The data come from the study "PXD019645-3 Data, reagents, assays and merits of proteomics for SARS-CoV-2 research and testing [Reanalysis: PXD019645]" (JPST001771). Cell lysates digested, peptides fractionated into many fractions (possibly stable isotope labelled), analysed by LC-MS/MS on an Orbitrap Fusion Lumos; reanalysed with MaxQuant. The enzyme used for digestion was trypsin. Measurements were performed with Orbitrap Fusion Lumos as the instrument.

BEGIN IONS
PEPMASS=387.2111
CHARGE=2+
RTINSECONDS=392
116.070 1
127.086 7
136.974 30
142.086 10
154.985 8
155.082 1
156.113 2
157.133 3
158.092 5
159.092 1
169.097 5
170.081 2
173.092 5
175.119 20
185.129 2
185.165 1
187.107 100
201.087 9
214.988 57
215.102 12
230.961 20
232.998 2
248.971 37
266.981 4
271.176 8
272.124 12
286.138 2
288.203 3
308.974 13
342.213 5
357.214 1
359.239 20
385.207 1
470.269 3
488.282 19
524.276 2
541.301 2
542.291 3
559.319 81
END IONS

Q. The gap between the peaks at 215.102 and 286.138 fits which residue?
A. The difference is 71.036, which corresponds to alanine (A), residue mass 71.037.

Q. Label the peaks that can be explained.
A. y1 175.119, y2 288.203, y3 359.239, y4 488.282, y5 559.319, b2 215.102, b3 286.138, y1-NH3 158.092, y2-NH3 271.176, y3-NH3 342.213, y4-H2O 470.269, y5-NH3 542.291, a2 187.107, int(AL-CO) 157.133, int(AE-CO) 173.092, int(AL) 185.129, int(AE) 201.087, int(AEA) 272.124, int(AEAL) 385.207

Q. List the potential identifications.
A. DVAEALR
How sure: secure
Other contenders: n/a

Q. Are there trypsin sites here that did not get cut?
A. Missed cleavages: none.

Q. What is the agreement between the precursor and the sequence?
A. Error -0.3 ppm vs. calculated m/z 387.2112.